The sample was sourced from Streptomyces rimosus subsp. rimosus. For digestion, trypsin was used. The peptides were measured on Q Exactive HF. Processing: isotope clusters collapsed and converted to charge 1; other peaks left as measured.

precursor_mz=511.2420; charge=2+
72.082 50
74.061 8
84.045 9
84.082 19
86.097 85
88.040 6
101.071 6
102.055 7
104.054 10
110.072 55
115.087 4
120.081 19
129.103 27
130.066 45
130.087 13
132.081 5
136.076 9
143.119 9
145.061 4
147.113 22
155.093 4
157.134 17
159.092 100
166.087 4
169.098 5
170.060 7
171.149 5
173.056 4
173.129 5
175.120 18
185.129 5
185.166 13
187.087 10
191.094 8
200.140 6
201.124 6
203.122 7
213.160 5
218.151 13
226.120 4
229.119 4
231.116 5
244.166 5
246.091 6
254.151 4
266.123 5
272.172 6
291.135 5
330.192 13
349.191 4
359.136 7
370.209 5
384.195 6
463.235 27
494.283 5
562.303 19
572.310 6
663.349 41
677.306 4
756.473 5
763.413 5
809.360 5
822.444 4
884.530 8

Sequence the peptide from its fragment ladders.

From precursor m/z 511.2420 and charge 2+, the neutral mass comes to 1020.469 Da.

y series from the C-terminal end, starting value H2O + H+ (19.018):
y1 147.113: +128.095 = K
y2 218.151: +71.038 = A
y3 349.191: +131.040 = M
y ion 463.235: +114.044 = perhaps N, or G + G
y ion 562.303: +99.068 = V
y ion 663.349: +101.046 = T
From the last y ion up to MH+: 358.13 = unidentified residues

b-ion ladder, read starting at the N-terminus, from a single proton (1.007):
b2 173.056: +172.049 = a gap (could be D + G, in either order)
b3 359.136: +186.080 = W

Sequence with mass gaps: <172.049>WTV<114.044>MAK.

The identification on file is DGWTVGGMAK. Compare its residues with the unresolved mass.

172.049 = DG (calculated 172.048)
114.044 = GG (calculated 114.043)
Peptide mass: 1020.470 Da (calculated).

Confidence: 0.99
Assignments: immonium V = 72.082, immonium T = 74.061, immonium K-NH3 = 84.082, a1+ = 88.040, immonium M = 104.054, y1-H2O+ = 129.103, y1-NH3+ = 130.087, a2+ = 145.061, y1+ = 147.113, immonium W = 159.092, b2+ = 173.056, y2-H2O+ = 200.140, y2-NH3+ = 201.124, y2+ = 218.151, int GGM = 246.091, y3+ = 349.191, b3+ = 359.136, y5+ = 463.235, y6+ = 562.303, y7+ = 663.349